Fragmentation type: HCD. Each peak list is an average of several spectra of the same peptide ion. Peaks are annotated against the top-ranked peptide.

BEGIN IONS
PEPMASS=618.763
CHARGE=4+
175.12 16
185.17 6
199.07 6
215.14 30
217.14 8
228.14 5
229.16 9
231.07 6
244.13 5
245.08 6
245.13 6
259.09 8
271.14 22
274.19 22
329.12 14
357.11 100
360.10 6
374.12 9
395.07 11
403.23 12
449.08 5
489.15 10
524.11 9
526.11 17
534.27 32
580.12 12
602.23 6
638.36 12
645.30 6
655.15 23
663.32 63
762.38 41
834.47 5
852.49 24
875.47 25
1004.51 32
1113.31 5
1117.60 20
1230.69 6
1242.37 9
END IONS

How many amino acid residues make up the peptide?
Peptide length = 18 residues.

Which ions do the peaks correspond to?
y(1) +R at 175.12, y(2) +V at 274.19, y(3) +E at 403.23, y(4) +M at 534.27, y(5) +E at 663.32, y(6) +V at 762.38, y(7) +L at 875.47, y(8) +E at 1004.51, y(9) +L at 1117.60, y(10) +L at 1230.69, b(2) +C[Glutathione]D at 524.11, b(3) +M at 655.15, b(7) at 1113.31, b(8) +E at 1242.37, y(5)-H2O at 645.30, int DD at 231.07, int DE at 245.08, int EE at 259.09, int DDE at 360.10, int DEE at 374.12, int DDEE at 489.15

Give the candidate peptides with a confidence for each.
C[Glutathione]DMVDDEELLELVEMEVR - very high

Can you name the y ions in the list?
y1, y2, y3, y4, y5, y6, y7, y8, y9 and y10.

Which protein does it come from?
Elongation factor Tu 2 (tufB, P0CE48), residues 138 to 155 (other genes whose proteins hold it: 1).

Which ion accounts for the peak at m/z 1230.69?
The identity of the m/z 1230.69 peak is y(10): the last 10 residues (LLELVEMEVR), charge 1+.

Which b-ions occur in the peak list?
b2, b3, b7 and b8.